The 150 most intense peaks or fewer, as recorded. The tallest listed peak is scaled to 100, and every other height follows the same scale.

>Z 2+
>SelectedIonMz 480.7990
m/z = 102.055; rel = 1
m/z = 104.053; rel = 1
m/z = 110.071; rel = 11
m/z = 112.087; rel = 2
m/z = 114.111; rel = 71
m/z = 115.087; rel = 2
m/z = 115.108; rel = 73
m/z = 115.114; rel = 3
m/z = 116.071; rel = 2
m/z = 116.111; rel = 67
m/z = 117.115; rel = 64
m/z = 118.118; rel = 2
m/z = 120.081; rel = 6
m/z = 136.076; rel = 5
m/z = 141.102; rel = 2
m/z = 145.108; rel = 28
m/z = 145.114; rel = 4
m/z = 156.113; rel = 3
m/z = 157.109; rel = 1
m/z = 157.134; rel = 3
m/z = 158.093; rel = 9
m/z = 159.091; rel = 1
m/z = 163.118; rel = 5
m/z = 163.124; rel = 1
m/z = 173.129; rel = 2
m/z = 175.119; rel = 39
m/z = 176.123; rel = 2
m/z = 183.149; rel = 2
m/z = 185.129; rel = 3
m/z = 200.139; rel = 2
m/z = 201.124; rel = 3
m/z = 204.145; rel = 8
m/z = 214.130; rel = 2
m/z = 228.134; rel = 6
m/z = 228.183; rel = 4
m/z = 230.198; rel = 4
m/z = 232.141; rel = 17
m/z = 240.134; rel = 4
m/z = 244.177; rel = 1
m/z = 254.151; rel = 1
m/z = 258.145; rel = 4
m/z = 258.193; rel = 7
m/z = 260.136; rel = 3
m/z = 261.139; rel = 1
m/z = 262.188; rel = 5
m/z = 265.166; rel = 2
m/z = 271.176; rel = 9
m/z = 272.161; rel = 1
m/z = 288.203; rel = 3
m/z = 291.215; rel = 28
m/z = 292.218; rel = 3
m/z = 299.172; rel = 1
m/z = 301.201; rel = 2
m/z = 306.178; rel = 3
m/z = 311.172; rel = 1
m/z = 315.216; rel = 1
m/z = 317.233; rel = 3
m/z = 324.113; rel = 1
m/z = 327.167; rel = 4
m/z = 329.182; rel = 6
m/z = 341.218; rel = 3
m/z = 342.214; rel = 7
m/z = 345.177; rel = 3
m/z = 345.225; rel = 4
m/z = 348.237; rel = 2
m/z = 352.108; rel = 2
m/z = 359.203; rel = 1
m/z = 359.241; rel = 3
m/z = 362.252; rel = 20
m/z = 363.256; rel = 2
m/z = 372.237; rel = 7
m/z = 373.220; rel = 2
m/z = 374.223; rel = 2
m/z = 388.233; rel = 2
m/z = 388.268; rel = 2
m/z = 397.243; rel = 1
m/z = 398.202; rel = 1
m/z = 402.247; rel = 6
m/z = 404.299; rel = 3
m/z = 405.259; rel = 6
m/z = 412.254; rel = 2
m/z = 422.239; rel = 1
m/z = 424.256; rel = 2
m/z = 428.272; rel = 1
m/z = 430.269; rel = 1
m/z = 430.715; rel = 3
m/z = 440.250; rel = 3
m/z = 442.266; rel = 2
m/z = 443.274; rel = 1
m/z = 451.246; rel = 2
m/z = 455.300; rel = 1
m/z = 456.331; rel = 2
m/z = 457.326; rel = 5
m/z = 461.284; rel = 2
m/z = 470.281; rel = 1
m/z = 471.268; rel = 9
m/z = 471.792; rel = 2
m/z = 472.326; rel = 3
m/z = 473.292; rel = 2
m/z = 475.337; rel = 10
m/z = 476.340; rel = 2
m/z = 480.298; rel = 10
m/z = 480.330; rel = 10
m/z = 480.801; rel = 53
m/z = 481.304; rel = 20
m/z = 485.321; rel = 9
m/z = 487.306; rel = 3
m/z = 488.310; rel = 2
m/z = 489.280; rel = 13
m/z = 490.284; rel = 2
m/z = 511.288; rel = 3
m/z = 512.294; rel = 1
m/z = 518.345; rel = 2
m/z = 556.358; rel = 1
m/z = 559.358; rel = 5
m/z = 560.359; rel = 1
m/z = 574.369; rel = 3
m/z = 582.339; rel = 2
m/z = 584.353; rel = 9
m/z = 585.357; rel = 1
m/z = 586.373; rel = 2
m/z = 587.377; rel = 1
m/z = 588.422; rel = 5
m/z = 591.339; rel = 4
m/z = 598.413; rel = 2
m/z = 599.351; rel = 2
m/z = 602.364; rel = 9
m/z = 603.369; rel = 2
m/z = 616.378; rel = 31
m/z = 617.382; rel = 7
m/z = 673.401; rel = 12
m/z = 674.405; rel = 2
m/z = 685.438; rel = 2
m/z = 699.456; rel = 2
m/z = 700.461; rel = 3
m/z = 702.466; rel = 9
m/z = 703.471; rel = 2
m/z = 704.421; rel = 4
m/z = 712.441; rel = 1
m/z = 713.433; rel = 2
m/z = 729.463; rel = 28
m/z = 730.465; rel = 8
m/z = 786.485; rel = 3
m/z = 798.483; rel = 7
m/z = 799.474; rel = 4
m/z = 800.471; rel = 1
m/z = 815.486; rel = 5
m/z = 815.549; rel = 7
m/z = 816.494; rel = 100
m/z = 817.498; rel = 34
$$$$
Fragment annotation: 175.12 y1, 288.20 y2, 359.24 y3, 472.33 y4, 559.36 y5, 616.38 y6, 729.46 y7, 232.14 b1, 345.23 b2, 402.25 b3, 489.28 b4, 602.36 b5, 673.40 b6, 786.49 b7, 157.11 y1-H2O, 158.09 y1-NH3, 271.18 y2-NH3, 342.21 y3-NH3, 455.30 y4-NH3, 599.35 y6-NH3, 712.44 y7-NH3, 471.27 b4-H2O, 584.35 b5-H2O, 204.15 a1, 317.23 a2, 461.28 a4, 574.37 a5, 471.79 prec-H2O 2+, 480.80 prec 2+, 240.13 internal IGS-H2O, 254.15 internal SIA-H2O, 258.15 internal IGS, 272.16 internal SIA, 329.18 internal GSIA, 112.09 immonium R-NH3, 145.11 cleaved tag, 114.11 tag reporter, 115.11 tag reporter, 115.11 tag reporter, 116.11 tag reporter, 117.12 tag reporter, 118.12 tag reporter isotope, 176.12 y1 isotope, 481.30 prec 2+ isotope, 490.28 b4 isotope, 560.36 y5 isotope, 585.36 b5-H2O isotope, 603.37 b5 isotope, 617.38 y6 isotope, 674.41 b6 isotope, 730.47 y7 isotope
Peptide call: [+144.1021]-SIGSIALR, probability 0.99
Formula: C39[13C]3H77N12[15N]O12
Calculated monoisotopic mass: 959.5886 Da
Precursor error: -5.3 ppm
Cleavages seen: 7 of 7
From protein: GPI inositol-deacylase (Pgap1, Q3UUQ7)
Organism: Mus musculus
Precursor neutral mass: 959.583 Da
Residues whose order the peaks leave open: none

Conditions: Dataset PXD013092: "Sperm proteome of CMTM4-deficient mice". The sample under study is from Mus musculus. Recorded for this sample: material: sperm; itraq mix: Cmtm4 knockout and wild type. The digest was prepared with trypsin. Acquisition instrument: Q Exactive.